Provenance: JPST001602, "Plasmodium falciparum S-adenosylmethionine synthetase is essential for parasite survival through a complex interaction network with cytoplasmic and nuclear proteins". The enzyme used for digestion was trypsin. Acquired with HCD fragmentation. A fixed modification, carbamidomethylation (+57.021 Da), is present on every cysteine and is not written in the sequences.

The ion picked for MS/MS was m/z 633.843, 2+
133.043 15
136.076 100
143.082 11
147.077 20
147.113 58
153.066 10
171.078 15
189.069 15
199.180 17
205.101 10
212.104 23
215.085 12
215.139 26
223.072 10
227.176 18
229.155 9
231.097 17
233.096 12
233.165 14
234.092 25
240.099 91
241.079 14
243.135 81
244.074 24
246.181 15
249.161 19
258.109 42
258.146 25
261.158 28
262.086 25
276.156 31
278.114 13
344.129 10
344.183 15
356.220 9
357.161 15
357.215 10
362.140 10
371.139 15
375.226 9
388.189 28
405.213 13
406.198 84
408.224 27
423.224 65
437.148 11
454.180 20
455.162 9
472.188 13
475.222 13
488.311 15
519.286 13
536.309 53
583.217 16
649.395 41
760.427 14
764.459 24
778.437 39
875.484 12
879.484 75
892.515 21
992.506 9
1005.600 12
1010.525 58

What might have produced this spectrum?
{"CTIQYIIEVK": "secure"}

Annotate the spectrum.
  133.043 a1
  136.076 imm. Y
  147.113 y1
  229.155 y2-NH3
  234.092 a2
  244.074 b2-H2O
  246.181 y2
  262.086 b2
  356.220 int(IIE)
  357.161 b3-H2O
  357.215 y3-H2O
  375.226 y3
  405.213 int(IQY)
  488.311 y4
  519.286 int(YIIE)
  764.459 y6
  875.484 y7-NH3
  892.515 y7
  1005.600 y8
Probably co-isolated: EQMTEILFEK, charge 2, m/z 634.32; its peaks: b2 258.109, y2 276.156, y3 423.224, y4 536.309, y5 649.395, y6 778.437, y7 879.484, y8 1010.525